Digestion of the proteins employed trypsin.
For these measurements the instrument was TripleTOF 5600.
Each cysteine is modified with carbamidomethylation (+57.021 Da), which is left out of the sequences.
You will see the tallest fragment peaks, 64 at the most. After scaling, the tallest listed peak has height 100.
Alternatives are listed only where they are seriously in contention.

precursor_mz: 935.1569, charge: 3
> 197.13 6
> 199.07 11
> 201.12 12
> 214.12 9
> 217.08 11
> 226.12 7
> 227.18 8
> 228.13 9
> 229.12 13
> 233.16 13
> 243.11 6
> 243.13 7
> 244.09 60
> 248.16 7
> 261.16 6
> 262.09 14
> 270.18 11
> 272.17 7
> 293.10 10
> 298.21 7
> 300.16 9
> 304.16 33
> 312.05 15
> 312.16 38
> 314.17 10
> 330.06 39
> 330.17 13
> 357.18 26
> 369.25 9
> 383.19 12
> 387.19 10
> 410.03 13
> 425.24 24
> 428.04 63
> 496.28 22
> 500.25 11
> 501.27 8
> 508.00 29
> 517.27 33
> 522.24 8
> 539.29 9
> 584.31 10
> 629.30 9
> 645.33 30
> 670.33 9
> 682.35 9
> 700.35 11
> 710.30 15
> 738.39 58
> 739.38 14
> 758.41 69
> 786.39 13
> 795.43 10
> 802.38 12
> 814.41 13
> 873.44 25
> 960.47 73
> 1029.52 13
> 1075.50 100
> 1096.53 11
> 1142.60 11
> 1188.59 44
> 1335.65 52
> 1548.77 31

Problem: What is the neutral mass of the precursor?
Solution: Taking the proton mass 1.00728 off the m/z and then multiplying by 3 gives 2802.449 Da.

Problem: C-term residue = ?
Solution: Residue: arginine (R).

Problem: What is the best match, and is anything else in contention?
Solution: ESILADTVEALIGGVFLDSDIQNVER
Estimated probability: 90%

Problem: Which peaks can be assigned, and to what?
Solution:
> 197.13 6 [?]
> 199.07 11 [b2-H2O]
> 201.12 12 [internal SI]
> 214.12 9 [internal NV]
> 217.08 11 [b2]
> 226.12 7 [?]
> 227.18 8 [internal IL]
> 228.13 9 [internal IGG]
> 229.12 13 [internal VE]
> 233.16 13 [internal FL-CO]
> 243.11 6 [internal QN]
> 243.13 7 [?]
> 244.09 60 [?]
> 248.16 7 [?]
> 261.16 6 [internal FL]
> 262.09 14 [?]
> 270.18 11 [?]
> 272.17 7 [?]
> 293.10 10 [?]
> 298.21 7 [internal ILA]
> 300.16 9 [internal LAD]
> 304.16 33 [y2]
> 312.05 15 [?]
> 312.16 38 [b3-H2O]
> 314.17 10 [y5-H2O 2+]
> 330.06 39 [?]
> 330.17 13 [b3]
> 357.18 26 [internal DIQ]
> 369.25 9 [?]
> 383.19 12 [?]
> 387.19 10 [internal ADTV]
> 410.03 13 [?]
> 425.24 24 [b4-H2O]
> 428.04 63 [?]
> 496.28 22 [b5-H2O]
> 500.25 11 [y4-NH3]
> 501.27 8 [?]
> 508.00 29 [?]
> 517.27 33 [y4]
> 522.24 8 [?]
> 539.29 9 [?]
> 584.31 10 [?]
> 629.30 9 [?]
> 645.33 30 [y5]
> 670.33 9 [?]
> 682.35 9 [?]
> 700.35 11 [?]
> 710.30 15 [?]
> 738.39 58 [?]
> 739.38 14 [?]
> 758.41 69 [y6]
> 786.39 13 [?]
> 795.43 10 [?]
> 802.38 12 [?]
> 814.41 13 [?]
> 873.44 25 [y7]
> 960.47 73 [y8]
> 1029.52 13 [b10]
> 1075.50 100 [y9]
> 1096.53 11 [?]
> 1142.60 11 [b11]
> 1188.59 44 [y10]
> 1335.65 52 [y11]
> 1548.77 31 [y14]